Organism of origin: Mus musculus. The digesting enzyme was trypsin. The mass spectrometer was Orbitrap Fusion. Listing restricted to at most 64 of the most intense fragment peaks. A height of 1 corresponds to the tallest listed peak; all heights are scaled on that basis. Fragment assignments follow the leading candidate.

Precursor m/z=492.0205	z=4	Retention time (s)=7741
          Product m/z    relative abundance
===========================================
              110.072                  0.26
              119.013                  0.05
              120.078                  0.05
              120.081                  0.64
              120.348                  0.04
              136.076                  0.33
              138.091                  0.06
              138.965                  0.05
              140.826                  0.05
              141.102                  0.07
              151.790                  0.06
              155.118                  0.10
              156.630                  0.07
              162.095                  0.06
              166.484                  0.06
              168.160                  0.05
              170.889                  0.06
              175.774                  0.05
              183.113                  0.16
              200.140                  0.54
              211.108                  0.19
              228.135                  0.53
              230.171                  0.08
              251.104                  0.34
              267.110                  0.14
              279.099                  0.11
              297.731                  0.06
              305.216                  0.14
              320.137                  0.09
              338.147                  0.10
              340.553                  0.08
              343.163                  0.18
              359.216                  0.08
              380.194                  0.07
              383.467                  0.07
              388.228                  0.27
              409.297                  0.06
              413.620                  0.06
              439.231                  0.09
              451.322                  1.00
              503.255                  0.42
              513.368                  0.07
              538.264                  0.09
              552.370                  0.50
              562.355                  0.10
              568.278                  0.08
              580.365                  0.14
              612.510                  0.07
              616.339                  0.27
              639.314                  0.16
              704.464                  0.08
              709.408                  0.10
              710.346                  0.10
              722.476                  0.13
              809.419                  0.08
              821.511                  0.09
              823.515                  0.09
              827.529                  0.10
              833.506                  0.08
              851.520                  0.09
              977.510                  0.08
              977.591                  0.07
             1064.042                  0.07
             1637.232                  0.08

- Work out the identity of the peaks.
  110.072,imm. H
136.076,imm. Y
200.140,a2
211.108,b2-17
228.135,b2
251.104,internal-DY-28
267.110,internal-HE
279.099,internal-DY
305.216,cleaved tag
320.137,internal-HEA-18
338.147,internal-HEA
343.163,b3
380.194,internal-IHE
439.231,internal-TSIH
451.322,y1
552.370,y2
704.464,y4-18
722.476,y4
833.506,y5-18
851.520,y5

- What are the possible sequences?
  NLDYVATSIHEAVTK(tmtpro) - 99%

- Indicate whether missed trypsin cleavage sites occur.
  Zero.